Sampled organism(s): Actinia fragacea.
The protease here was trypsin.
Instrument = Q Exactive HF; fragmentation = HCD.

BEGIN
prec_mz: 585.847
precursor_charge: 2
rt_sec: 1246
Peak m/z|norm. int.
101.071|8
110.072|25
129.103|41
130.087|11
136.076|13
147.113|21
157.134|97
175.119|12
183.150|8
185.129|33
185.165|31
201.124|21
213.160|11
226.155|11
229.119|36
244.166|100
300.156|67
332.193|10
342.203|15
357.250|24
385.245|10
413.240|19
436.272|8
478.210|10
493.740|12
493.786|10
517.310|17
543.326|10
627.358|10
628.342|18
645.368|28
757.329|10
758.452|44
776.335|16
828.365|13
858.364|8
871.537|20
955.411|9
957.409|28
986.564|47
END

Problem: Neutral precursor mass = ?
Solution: Mass (neutral) 1169.679 Da, computed as (m/z − 1.00728) × 2.

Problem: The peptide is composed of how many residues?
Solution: 10 residues.

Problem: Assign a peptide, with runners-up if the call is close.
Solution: AIDLIQK[Carbamidomethyl]ANK (good)

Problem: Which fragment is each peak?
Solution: immonium Q = 101.071, y1-H2O = 129.103, y1-NH3 = 130.087, y1 = 147.113, a2 = 157.134, b2 = 185.129, ID-CO internal = 201.124, ID internal = 229.119, b3 = 300.156, y3 = 332.193, IDL internal = 342.203, a4 = 385.245, b4 = 413.240, y7 2+ = 436.272, y8 2+ = 493.786, y4 = 517.310, y5-NH3 = 628.342, y5 = 645.368, y6 = 758.452, y7 = 871.537, y8 = 986.564